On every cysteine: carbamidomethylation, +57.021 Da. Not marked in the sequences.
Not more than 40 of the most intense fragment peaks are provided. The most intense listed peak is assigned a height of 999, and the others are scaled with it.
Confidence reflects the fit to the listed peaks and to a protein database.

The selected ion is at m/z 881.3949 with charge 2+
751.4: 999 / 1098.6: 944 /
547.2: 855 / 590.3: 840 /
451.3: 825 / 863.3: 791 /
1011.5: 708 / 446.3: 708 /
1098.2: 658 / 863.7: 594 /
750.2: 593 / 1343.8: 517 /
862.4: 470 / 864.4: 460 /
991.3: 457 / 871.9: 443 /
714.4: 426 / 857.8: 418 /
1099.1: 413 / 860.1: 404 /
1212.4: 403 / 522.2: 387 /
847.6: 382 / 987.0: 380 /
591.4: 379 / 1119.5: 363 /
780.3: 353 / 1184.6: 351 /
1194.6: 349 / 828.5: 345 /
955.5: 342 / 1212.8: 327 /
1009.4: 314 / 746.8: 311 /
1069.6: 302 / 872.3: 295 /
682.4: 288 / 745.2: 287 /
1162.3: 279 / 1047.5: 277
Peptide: AM[Oxidation]SIMNSFINDAFER
Estimated probability: 50%
Other contenders: AMSIM[Oxidation]NSFINDAFER, probability 45%
These differ only in where the modification sits.
Annotated peaks (top candidate): 451.3 = y3, 522.2 = y4, 751.4 = y6, 864.4 = y7, 872.3 = precursor-H2O 2+, 1011.5 = y8, 1098.6 = y9, 1212.4 = y10, 1343.8 = y11

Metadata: Sample species: Prymnesium parvum. Experimental condition: strain: 12B1; material: lyophilized cell pellet; extract: tryptic peptides (urea/SDS lysate). Proteolytic enzyme: trypsin. Instrument and fragmentation method: Orbitrap Fusion, CID. Fragment m/z values are accurate only to about 0.5.